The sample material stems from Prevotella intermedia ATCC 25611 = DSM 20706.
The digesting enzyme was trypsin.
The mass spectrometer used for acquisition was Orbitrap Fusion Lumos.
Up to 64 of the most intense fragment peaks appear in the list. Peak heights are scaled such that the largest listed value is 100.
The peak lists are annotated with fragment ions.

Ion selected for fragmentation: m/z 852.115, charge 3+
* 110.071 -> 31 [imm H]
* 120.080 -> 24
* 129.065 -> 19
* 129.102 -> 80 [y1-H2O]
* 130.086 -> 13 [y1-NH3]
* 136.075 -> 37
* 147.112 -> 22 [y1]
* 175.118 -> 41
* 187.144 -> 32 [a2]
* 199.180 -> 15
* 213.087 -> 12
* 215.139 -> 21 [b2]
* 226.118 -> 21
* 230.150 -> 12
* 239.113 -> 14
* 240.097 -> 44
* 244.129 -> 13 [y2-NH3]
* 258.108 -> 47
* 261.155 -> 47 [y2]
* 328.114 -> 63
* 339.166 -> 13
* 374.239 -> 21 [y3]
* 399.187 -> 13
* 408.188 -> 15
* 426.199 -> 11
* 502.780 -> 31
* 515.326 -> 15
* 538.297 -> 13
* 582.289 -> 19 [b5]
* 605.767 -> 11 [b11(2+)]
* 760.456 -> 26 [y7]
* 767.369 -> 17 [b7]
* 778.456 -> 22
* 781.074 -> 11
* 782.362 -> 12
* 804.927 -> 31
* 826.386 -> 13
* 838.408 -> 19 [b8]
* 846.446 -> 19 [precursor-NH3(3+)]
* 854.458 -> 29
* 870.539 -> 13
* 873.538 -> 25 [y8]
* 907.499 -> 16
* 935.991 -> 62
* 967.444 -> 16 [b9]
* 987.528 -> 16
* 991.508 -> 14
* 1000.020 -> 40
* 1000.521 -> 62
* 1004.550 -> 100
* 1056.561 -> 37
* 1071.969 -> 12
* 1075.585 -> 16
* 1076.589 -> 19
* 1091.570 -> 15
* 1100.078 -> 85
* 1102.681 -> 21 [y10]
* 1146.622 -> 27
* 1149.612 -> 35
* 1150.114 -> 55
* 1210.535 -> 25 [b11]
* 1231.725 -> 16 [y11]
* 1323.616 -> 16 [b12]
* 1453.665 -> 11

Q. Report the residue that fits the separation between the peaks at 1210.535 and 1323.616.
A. Between the peaks lies a gap of 113.081, matching leucine or isoleucine (L/I), for which the residue mass is 113.084.

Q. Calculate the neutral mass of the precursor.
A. The neutral mass is 2553.323 Da, from (m/z − 1.00728) × 3.

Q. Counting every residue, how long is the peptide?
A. Its length is 23 residues.

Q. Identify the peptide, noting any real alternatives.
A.
1. TLTHEGQAEENIETKITATLLNK (confidence 0.99)

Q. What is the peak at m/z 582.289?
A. m/z 582.289 corresponds to b5, i.e. the first 5 residues (TLTHE), charge 1+.

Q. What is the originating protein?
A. Peptidase (CTM50_07805, A0A246EVP6), residues 527 to 549; the same sequence is also encoded elsewhere (other genes: 6).